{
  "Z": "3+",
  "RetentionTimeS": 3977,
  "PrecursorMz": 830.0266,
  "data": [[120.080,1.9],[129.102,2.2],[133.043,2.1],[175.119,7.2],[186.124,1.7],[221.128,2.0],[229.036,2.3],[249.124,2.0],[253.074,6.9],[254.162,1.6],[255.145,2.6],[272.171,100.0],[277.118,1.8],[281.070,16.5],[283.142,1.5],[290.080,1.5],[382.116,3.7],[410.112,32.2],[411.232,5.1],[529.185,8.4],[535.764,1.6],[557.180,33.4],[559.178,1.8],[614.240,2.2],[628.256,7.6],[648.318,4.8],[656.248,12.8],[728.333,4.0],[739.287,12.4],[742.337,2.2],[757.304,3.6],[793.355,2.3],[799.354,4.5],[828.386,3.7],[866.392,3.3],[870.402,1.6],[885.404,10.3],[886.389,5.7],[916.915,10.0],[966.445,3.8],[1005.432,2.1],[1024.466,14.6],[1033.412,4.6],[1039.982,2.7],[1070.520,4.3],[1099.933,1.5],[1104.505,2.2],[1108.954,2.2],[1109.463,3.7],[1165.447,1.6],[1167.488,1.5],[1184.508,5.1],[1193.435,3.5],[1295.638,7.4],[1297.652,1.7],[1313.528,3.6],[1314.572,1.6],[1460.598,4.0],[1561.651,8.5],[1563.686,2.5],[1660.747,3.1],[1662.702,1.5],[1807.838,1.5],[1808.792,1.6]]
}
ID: C(+39.99)HEFVTFEC(+57.02)PGAGKGPQTDDPR
Reliability: moderate
Measured neutral mass: 2487.058 Da
Peak identities: 272.171: y(2)+, 557.180: b(4)+, 410.112: b(3)+, 281.070: b(2)+, 656.248: b(5)+, 739.287: b(6)-H2O+, 885.404: y(8)+, 916.915: y(17)++, 529.185: a(4)+, 628.256: a(5)+, 1295.638: y(13)+, 175.119: y(1)+, 253.074: a(2)+, 411.232: internal-KGPQ, 648.318: y(13)++, 1033.412: b(8)+, 1070.520: y(10)+, 728.333: y(14)++, 966.445: y(18)++, 1109.463: b(20)++ isotope, 382.116: a(3)+, 828.386: y(7)+, 757.304: b(6)+, 1193.435: b(9)+, 866.392: y(16)++, 1039.982: y(19)++, 255.145: y(2)-NH3+, 1108.954: b(20)++, 1104.505: y(20)++, 133.043: imm(C(cam)), 221.128: internal-TF-CO, 249.124: internal-TF, 120.080: imm(F), 277.118: internal-EF, 186.124: internal-GK, 535.764: y(10)++, 1165.447: a(9)+, 254.162: y(2)-H2O+, 283.142: internal-GPQ, 290.080: internal-EC(+57.02)

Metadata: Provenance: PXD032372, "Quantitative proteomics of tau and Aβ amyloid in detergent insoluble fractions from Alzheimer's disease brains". Source species: Homo sapiens. Sample details: material: frontal cortex; clinical group: Alzheimer's disease. Proteolysis: trypsin. Data were collected with HCD fragmentation on Orbitrap Eclipse.